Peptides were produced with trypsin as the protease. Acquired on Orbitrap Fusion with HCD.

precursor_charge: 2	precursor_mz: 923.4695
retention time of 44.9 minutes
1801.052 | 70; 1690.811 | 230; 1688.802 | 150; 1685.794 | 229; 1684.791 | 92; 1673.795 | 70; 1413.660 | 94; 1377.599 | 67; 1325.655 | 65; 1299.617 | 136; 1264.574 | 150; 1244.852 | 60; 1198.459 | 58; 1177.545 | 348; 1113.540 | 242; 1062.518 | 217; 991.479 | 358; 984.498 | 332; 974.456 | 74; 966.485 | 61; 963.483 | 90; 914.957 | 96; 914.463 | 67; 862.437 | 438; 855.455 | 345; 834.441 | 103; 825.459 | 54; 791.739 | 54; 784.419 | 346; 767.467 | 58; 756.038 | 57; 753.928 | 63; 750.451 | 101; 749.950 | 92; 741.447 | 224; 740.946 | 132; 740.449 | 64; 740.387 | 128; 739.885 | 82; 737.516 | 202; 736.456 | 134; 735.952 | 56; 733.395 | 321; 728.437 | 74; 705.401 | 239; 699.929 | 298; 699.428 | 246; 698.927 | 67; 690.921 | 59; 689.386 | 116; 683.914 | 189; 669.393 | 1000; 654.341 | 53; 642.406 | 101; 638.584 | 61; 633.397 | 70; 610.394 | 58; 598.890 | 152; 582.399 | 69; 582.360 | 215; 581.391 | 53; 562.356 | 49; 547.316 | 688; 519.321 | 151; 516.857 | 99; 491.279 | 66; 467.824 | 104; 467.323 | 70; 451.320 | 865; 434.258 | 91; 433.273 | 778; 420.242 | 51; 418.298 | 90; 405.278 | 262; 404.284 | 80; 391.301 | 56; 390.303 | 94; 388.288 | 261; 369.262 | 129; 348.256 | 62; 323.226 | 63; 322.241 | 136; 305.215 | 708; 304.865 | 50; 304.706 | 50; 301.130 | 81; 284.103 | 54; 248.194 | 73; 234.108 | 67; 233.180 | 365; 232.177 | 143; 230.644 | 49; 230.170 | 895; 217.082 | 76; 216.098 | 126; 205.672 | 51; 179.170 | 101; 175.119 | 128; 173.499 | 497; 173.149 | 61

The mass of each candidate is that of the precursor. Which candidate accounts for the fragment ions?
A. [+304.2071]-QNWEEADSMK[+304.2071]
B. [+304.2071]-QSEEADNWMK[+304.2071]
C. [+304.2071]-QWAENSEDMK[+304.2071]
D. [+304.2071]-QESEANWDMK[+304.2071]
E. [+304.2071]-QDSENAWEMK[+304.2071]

Option A, [+304.2071]-QNWEEADSMK[+304.2071].

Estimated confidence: 99%
Peak annotations: 451.320 is y1; 582.360 is y2; 669.393 is y3; 784.419 is y4; 855.455 is y5; 984.498 is y6; 1113.540 is y7; 1299.617 is y8; 1413.660 is y9; 433.273 is b1; 547.316 is b2; 733.395 is b3; 862.437 is b4; 991.479 is b5; 1062.518 is b6; 1177.545 is b7; 1264.574 is b8; 966.485 is y6-H2O; 974.456 is b5-NH3; 1377.599 is b9-H2O; 405.278 is a1; 519.321 is a2; 705.401 is a3; 834.441 is a4; 963.483 is a5; 914.463 is parent-H2O^2; 914.957 is parent-NH3^2; 301.130 is internal NW; 305.215 is whole tag